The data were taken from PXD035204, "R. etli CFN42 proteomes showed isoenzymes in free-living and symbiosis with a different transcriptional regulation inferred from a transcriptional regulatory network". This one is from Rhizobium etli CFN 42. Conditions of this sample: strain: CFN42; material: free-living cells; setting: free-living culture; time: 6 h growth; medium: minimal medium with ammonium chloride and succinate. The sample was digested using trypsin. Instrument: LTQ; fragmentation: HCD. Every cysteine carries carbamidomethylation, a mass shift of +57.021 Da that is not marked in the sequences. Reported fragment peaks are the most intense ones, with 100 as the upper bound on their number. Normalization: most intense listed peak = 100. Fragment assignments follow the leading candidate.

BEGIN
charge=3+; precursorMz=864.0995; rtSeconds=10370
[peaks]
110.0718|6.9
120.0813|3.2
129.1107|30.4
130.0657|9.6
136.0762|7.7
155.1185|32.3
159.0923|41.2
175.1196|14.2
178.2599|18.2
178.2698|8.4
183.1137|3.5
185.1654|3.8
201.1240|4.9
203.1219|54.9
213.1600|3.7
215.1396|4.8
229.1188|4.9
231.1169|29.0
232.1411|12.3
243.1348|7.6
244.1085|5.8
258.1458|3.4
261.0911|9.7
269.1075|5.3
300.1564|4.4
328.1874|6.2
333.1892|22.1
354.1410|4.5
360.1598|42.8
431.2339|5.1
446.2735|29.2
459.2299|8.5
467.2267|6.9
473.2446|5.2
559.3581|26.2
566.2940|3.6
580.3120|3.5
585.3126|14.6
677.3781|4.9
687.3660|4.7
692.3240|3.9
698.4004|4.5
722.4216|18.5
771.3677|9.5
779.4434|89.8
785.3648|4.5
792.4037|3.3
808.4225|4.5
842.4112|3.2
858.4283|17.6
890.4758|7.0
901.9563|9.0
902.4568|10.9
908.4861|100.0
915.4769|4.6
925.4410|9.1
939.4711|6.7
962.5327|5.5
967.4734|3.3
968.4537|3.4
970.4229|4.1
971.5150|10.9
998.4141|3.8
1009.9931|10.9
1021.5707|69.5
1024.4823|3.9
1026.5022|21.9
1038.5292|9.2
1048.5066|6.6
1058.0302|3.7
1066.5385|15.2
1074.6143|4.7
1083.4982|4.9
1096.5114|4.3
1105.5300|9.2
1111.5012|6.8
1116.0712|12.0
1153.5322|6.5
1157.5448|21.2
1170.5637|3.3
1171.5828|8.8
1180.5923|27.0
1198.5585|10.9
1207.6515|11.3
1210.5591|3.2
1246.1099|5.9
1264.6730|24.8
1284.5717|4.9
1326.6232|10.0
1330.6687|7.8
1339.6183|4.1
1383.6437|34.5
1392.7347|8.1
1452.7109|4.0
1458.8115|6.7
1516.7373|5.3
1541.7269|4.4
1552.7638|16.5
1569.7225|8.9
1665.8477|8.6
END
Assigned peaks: 175.1196 y1 +R, 232.1411 y2 +G, 333.1892 y3 +T, 446.2735 y4 +L, 559.3581 y5 +L, 722.4216 y6 +Y, 779.4434 y7 +G, 908.4861 y8 +E, 1021.5707 y9 +L, 1207.6515 y10 +W, 1264.6730 y11 +G, 1392.7347 y12 +Q, 1552.7638 y13 +C, 1665.8477 y14 +L, 901.9563 y15^2 +H, 1009.9931 y17^2 +SE, 1066.5385 y18^2 +L, 1116.0712 y19^2 +V, 1180.5923 y20^2 +E, 1246.1099 y21^2 +M, 231.1169 b2 +VM, 360.1598 b3 +E, 459.2299 b4 +V, 925.4410 b8, 1038.5292 b9 +L, 1198.5585 b10 +C, 1326.6232 b11 +Q, 1383.6437 b12 +G, 692.3240 b12^2, 1569.7225 b13 +W, 785.3648 b13^2, 890.4758 y8-18, 1058.0302 y18-17^2, 203.1219 a2, 431.2339 a4, 1170.5637 a10, 1541.7269 a13, 858.4283 p-17^3, 183.1137 internal-LS-18, 185.1654 internal-VL-28, 201.1240 internal-LS, 213.1600 internal-VL, 215.1396 internal-LT, 229.1188 internal-EV, 243.1348 internal-LE, 244.1085 internal-GW, 261.0911 internal-ME, 300.1564 internal-LEG, 354.1410 internal-SEH, 467.2267 internal-LSEH, 473.2446 internal-MEVL, 110.0718 immonium H, 136.0762 immonium Y, 159.0923 immonium W, 902.4568 y15^2 isotope
Proposed peptide: VMEVLSEHLCQGWLEGYLLTGR (secure)
Modified residues: only the fixed ones; Theoretical neutral mass: 2589.2720 Da; Error: +1.8 ppm; Explained intensity: 73%; Source protein: Probable phosphoketolase (RHE_CH03442, Q2K4N7); Position in protein: 462-483; Species: Rhizobium etli; Neutral mass: 2589.277 Da; Order not fixed by the main ion series: S6-E7